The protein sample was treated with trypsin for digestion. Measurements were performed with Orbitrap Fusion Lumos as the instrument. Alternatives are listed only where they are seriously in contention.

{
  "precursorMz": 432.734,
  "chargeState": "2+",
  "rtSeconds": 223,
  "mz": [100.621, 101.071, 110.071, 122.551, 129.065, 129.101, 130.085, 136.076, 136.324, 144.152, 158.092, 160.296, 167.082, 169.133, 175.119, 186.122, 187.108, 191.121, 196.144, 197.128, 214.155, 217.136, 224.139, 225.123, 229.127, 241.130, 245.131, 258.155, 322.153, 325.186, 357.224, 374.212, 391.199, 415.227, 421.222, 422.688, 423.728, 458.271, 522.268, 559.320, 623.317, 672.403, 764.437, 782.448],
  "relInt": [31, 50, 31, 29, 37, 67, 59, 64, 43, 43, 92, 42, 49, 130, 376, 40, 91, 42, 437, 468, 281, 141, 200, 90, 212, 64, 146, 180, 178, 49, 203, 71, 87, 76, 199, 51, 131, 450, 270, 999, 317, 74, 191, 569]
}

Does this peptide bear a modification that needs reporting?
Yes, modified as follows: oxidation on M6.

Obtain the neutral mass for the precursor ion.
863.453 Da, calculated as (m/z − 1.00728) × 2.

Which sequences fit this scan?
QLTTVM[Oxidation]R, probability 99%

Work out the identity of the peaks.
101.07 a1; 158.09 y1-NH3; 175.12 y1; 214.16 a2; 224.14 b2-H2O; 225.12 b2-NH3; 258.16 y2-CH4SO; 322.15 y2; 325.19 b3-H2O; 357.22 y3-CH4SO; 421.22 y3; 423.73 parent-H2O^2+; 458.27 y4-CH4SO; 522.27 y4; 559.32 y5-CH4SO; 623.32 y5; 672.40 y6-CH4SO